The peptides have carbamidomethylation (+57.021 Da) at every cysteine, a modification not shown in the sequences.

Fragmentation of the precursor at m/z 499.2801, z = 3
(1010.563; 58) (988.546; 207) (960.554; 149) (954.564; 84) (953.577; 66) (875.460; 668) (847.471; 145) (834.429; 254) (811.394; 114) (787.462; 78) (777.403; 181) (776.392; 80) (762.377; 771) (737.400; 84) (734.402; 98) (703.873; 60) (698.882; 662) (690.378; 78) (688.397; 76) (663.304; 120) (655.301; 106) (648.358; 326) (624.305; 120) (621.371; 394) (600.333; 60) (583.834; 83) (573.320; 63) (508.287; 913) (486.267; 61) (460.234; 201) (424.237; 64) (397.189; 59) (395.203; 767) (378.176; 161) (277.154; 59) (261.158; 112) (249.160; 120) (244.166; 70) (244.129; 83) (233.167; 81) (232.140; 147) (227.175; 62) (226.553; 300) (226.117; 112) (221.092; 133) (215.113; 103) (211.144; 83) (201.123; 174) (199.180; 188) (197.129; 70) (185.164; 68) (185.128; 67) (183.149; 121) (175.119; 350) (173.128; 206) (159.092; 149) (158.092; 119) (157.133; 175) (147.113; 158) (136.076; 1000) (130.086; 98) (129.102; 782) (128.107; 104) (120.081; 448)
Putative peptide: VTERFELIIYGR
Estimated probability: 0.99
Modified residues: none; Error: -0.7 ppm; Matched intensity: 64%; Bonds covered: 10 of 11; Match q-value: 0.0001; Taxon: Fervidobacterium pennivorans; Observed mass: 1494.818 Da
Labelled peaks:
120.081,immonium F
136.076,immonium Y
158.092,y1-NH3
173.128,a2
175.119,y1
199.180,internal LI-CO
201.123,b2
215.113,y2-NH3
221.092,internal YG
227.175,internal LI
232.140,y2
249.160,internal IY-CO
277.154,internal IY
378.176,y3-NH3
395.203,y3
486.267,b4
508.287,y4
583.834,y9^2
621.371,y5
648.358,y10^2
698.882,y11^2
762.377,b6
847.471,a7
875.460,b7
960.554,a8
988.546,b8
1010.563,y8

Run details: The sample was obtained from Fervidobacterium pennivorans DSM 9078. Conditions of this sample: strain: DSM 9078; genome: CP003260. The proteins underwent trypsin digestion. The instrument in this experiment was Orbitrap Exploris 480.